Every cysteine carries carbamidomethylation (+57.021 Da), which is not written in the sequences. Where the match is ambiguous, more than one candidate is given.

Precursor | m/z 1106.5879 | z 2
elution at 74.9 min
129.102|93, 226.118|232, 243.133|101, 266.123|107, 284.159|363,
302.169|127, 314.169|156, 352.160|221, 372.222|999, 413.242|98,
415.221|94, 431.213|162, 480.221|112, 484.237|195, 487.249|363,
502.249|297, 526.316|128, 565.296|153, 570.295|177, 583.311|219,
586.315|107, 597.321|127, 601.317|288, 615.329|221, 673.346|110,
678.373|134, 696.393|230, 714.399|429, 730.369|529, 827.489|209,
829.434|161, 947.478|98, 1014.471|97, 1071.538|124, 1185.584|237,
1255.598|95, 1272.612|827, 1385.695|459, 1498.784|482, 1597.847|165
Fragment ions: y3 +PQK = 372.222, y4 +D = 487.249, y5 +V = 586.315, y6 +S = 673.346, y7 +G = 730.369, y8 +V = 829.434, y10 +NQ = 1071.538, y11 +N = 1185.584, y12 +S = 1272.612, y13 +I = 1385.695, y14 +L = 1498.784, y15 +V = 1597.847, b3 +IST = 302.169, b6 +LEA = 615.329, b7 +V = 714.399, b8 +L = 827.489, y1-H2O = 129.102, y12-NH3 = 1255.598, b3-H2O = 284.159, b6-H2O = 597.321, b7-H2O = 696.393, int PQ = 226.118, int LE = 243.133, int LEA = 314.169, int STLE = 431.213
Peptide: ISTLEAVLISNNQVGSVDPQK (99%)
Chemical formula: C95H162N26O34 | Monoisotopic mass: 2211.1747 Da | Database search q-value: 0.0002 | Observed mass: 2211.161 Da

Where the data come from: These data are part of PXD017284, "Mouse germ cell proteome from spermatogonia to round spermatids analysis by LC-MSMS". This sample is of Mus musculus origin. Conditions of this sample: material: male germ cells; fraction: fraction 3. The peptides result from digestion with trypsin. Instrument: Q Exactive HF; fragmentation: HCD.